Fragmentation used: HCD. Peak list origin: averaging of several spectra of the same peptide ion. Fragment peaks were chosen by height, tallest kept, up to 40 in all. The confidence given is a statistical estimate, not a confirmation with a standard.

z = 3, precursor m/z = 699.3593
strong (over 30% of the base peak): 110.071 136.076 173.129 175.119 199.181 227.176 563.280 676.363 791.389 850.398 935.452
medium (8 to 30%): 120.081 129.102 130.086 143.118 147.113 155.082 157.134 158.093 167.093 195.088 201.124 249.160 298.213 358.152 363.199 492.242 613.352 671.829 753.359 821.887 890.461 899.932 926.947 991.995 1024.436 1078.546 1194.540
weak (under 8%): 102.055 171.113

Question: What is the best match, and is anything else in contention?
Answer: LLAVGHYLESTVDIAESTR, carrying a sodium ion in place of a proton (+21.982 Da) at an undetermined site (secure, 99%)

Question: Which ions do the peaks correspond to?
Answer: E immonium 102.055, H immonium 110.071, Y immonium 136.076, internal-AV-CO 143.118, y(1)-NH3 158.093, internal-GH-CO 167.093, internal-AV 171.113, internal-TV-CO 173.129, y(1) 175.119, internal-GH 195.088, a(2) 199.181, internal-TV 201.124, b(2) 227.176, b(3) 298.213, internal-GHY 358.152, y(3) 363.199, y(4) 492.242, y(5) 563.280, y(12)++ 671.829, y(6) 676.363, y(13)++ 753.359, y(7) 791.389, y(14)++ 821.887, y(15)++ 850.398, y(8) 890.461, y(16)++ 899.932, y(17)-NH3++ 926.947, y(17)++ 935.452, y(18)++ 991.995, y(10) 1078.546

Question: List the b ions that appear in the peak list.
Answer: b2 and b3.